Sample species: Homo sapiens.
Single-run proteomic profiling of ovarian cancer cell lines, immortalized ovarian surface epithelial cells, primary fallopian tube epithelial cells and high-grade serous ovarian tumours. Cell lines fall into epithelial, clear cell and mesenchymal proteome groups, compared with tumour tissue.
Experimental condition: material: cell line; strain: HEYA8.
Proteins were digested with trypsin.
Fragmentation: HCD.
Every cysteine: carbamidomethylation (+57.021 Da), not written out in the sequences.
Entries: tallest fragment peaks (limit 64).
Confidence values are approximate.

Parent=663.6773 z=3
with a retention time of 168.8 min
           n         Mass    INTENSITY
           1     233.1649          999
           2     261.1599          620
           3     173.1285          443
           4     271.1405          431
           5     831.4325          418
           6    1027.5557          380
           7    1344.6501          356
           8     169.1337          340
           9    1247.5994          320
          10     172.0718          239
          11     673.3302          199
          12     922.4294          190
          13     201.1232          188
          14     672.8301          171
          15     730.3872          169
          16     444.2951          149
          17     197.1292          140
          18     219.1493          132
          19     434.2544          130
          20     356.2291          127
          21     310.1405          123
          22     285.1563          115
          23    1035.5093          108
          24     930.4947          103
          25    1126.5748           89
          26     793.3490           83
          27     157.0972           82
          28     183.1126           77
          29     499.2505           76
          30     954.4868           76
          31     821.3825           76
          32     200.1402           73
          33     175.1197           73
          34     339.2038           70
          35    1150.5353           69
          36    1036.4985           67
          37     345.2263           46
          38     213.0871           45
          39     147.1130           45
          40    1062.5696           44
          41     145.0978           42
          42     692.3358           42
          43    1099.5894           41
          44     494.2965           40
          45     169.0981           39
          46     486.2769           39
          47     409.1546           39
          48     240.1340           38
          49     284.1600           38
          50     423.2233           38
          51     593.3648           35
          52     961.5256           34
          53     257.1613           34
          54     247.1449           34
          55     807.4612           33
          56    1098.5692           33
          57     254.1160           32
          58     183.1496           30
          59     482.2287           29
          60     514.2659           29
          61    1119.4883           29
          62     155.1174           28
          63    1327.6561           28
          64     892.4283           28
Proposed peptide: LFVGNLPPDITEEEMRK picked at isotope +1 (prob. 85%) / other (prob. 15%)
Modified residues: none
Calculated monoisotopic mass: 1987.0085 Da
Matched intensity: 48%
Cleavages seen: 10 of 16
From protein: Non-POU domain-containing octamer-binding protein (NONO, Q15233)
Protein positions: 76-92
Protein's organism: Homo sapiens
Neutral mass: 1988.010 Da (M+1 peak)
Order taken from the database: L1-F2, V3-L6, M15-R16
Assigned peaks: 233.1649 = a2, 261.1599 = b2, 271.1405 = internal VGN, 1344.6501 = y11, 1247.5994 = y10, 673.3302 = y11(2+) M+1, 922.4294 = y7, 672.8301 = y11(2+), 434.2544 = y3, 310.1405 = internal PPD, 285.1563 = internal GNL, 1035.5093 = y8, 821.3825 = y6, 1150.5353 = y9, 147.1130 = y1, 692.3358 = y5, 423.2233 = internal LPPD, 514.2659 = b5-NH3